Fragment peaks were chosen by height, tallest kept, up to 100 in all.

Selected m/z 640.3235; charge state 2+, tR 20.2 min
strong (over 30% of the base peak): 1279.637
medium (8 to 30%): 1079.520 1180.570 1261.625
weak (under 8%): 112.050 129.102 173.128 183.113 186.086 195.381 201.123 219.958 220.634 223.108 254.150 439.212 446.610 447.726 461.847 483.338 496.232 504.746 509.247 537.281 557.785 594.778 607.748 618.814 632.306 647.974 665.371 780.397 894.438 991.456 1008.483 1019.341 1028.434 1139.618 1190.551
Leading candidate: VTANNDKNRTF
How sure: very high
Precursor error: +0.6 ppm; Explained intensity: 80%; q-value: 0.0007; Protein match: Filamin-A (FLNA, P21333); Residues: 332-342; Species: Homo sapiens; Order not fixed by the main ion series: N8-T10
Assigned peaks: 173.128 a2; 183.113 b2-H2O; 201.123 b2; 254.150 b3-H2O; 439.212 y7-NH3²⁺; 447.726 y7²⁺; 496.232 y8-NH3²⁺; 504.746 y8²⁺; 537.281 y4; 557.785 b10²⁺; 665.371 y5; 780.397 y6; 894.438 y7; 991.456 y8-NH3; 1008.483 y8; 1079.520 y9; 1180.570 y10; 1279.637 p

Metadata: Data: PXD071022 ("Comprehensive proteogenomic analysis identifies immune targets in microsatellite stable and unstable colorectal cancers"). The material is from Homo sapiens. Conditions of this sample: material: primary tumor tissue (colon); clinical group: colorectal adenocarcinoma; extract: HLA class I peptides (W6/32 immunoprecipitation). Protease digestion: not performed. Instrument for these spectra: Orbitrap Ascend.